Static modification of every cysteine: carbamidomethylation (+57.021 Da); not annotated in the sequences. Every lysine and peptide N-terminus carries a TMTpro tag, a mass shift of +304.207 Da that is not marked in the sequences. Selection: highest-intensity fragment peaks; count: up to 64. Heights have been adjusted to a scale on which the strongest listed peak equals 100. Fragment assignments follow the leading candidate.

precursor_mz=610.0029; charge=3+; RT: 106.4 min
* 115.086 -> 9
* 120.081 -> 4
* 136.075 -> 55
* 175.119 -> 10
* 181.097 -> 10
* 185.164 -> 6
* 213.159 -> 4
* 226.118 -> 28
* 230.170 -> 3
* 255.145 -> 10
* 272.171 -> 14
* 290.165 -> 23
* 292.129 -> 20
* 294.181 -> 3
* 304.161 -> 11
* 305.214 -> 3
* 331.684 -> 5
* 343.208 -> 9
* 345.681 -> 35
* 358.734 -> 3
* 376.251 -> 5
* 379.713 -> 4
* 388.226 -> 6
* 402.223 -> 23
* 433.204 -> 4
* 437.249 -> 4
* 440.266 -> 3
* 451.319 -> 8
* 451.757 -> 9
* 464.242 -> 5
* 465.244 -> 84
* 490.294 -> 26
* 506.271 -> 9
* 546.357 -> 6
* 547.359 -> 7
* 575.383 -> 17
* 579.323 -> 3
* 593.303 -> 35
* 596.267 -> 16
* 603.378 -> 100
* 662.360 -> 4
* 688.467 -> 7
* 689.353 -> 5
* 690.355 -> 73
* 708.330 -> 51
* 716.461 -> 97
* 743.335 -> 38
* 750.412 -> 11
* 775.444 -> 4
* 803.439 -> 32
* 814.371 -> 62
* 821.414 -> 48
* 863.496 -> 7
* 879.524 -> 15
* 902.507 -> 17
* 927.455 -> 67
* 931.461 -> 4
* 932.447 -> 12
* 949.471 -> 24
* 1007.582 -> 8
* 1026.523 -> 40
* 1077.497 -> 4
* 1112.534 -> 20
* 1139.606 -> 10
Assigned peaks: y1 +R at 175.119 | y2 +P at 272.171 | y3 +A at 343.208 | y4 +Y at 506.271 | y5 +S at 593.303 | y6 +D at 708.330 | y7 +L at 821.414 | y8 +Q at 949.471 | y9 +Y at 1112.534 | b1 +A at 376.251 | b3 +GG at 490.294 | b4 +L at 603.378 | b5 +I at 716.461 | b6 +Y at 879.524 | b7 +Q at 1007.582 | y2-NH3 at 255.145 | y8-H2O at 931.461 | y8-NH3 at 932.447 | a4 at 575.383 | a5 at 688.467 | int(YQ) at 292.129 | Imm-Y at 136.075 | intact tag at 305.214
Best candidate: AGGLIYQLDSYAPR
Reliability: 99%
Lower-ranked matches: none found
Elemental formula: C77[13C]7H131N19[15N]2O24 | Matched intensity: 46% | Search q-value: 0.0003 | Protein's organism: Homo sapiens | Order not fixed by the main ion series: none

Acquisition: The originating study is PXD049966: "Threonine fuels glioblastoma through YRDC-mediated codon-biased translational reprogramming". The analysed material came from Homo sapiens. Recorded for this sample: strain: GSC456; material: glioblastoma stem cells; health: glioblastoma; fraction: 04. Protein cleavage by trypsin. Setup: Orbitrap Fusion Lumos, HCD.